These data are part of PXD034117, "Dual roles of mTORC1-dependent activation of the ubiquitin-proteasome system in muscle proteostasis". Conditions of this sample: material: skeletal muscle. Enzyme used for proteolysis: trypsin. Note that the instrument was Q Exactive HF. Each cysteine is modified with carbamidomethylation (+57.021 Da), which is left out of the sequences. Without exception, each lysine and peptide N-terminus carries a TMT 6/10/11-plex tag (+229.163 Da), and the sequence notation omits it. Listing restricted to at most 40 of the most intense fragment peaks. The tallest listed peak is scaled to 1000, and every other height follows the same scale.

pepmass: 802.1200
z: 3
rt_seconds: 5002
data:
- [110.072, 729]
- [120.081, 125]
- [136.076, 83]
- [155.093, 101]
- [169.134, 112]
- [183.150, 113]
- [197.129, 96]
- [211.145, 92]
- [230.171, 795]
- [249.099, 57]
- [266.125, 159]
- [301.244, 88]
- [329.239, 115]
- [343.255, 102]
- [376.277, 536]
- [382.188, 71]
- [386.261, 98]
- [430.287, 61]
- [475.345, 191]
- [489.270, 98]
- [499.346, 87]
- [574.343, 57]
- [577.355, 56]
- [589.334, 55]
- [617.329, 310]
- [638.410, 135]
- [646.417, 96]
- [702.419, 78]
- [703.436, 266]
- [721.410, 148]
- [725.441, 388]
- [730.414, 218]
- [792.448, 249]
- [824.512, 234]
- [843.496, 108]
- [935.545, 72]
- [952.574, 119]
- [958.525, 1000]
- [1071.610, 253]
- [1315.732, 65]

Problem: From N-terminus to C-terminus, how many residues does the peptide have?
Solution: 16 amino acid residues.

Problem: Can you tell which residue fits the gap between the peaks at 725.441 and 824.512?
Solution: With a residue mass of 99.068, valine (V) matches the gap of 99.071.

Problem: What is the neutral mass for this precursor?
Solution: Subtract 1.00728 from the m/z and multiply the result by 3: 2403.338 Da.

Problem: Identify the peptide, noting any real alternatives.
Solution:
#1 VCQILDIPFHQVSYVK (confidence 99%)

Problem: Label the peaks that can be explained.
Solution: b6 = 958.525 | intact tag = 230.171 | immonium H = 110.072 | y1 = 376.277 | y4 = 725.441 | b3 = 617.329 | b7 = 1071.610 | y5 = 824.512 | b4 = 730.414 | y2 = 475.345 | int. HQ = 266.125 | y3 = 638.410 | immonium F = 120.081 | y6 = 952.574 | b1 = 329.239 | int. IP-CO = 183.150 | b5 = 843.496 | b2 = 489.270 | int. IP = 211.145 | a1 = 301.244 | immonium Y = 136.076 | a4 = 702.419 | y6-NH3 = 935.545 | int. PFH = 382.188 | b9 = 1315.732 | a3 = 589.334

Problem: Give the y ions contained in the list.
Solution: y1, y2, y3, y4, y5 and y6.

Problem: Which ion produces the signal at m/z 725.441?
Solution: Identity of m/z 725.441: y4 - the last 4 residues (SYVK), charge 1+.